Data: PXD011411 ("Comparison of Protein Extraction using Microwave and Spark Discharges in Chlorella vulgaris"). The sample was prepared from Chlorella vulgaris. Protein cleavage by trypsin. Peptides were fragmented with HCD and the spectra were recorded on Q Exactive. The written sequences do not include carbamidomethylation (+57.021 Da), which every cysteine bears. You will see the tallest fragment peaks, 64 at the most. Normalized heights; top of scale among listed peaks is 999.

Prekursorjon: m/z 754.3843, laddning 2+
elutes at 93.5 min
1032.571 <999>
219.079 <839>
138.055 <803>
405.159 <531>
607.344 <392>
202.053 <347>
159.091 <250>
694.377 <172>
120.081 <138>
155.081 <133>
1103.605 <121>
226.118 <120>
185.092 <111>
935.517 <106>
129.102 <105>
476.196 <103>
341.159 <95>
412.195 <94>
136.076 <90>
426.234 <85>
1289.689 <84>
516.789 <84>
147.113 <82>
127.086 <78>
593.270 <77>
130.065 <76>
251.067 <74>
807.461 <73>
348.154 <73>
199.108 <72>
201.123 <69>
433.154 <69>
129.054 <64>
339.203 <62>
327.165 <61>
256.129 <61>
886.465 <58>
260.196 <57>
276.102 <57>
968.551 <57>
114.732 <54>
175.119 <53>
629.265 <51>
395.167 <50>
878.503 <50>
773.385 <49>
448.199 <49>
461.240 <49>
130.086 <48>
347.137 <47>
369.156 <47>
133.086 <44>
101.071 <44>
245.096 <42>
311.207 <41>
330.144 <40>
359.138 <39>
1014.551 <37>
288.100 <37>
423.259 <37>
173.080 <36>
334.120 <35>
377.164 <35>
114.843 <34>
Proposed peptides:
  AM(+15.99)WAPGALSPSYLK | secure, 99%
Modifications: oxidation on M2; Formula: C70H106N16O19S; Calculated mass: 1506.7541 Da; Precursor mass error: -0.0 ppm; Share of listed intensity explained: 65%; Cleavages seen: 11 of 13; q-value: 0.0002; Protein: Chlorophyll a-b binding protein, chloroplastic (D9Q98_003933, A0A9D4TRC3); Organism: Chlorella vulgaris; Observed mass: 1506.754 Da
Annotation:
ion	m/z
y1-H2O+	129.102
y1-NH3+	130.086
Imm-Y	136.076
y1+	147.113
b2-CH4SO+	155.081
Imm-W	159.091
internal SP	185.092
internal LS	201.123
b2+	219.079
internal APG	226.118
y2+	260.196
internal PSY-H2O	330.144
internal M(+15.99)W	334.120
internal PGAL	339.203
b3-CH4SO+	341.159
internal PSY	348.154
a3+	377.164
b3+	405.159
b4-CH4SO+	412.195
y3+	423.259
internal PGALS	426.234
a4+	448.199
internal PSYL	461.240
b4+	476.196
y10++	516.789
y5+	607.344
y6+	694.377
y7+	807.461
y8+	878.503
y9+	935.517
y10+	1032.571
y11+	1103.605
y12+	1289.689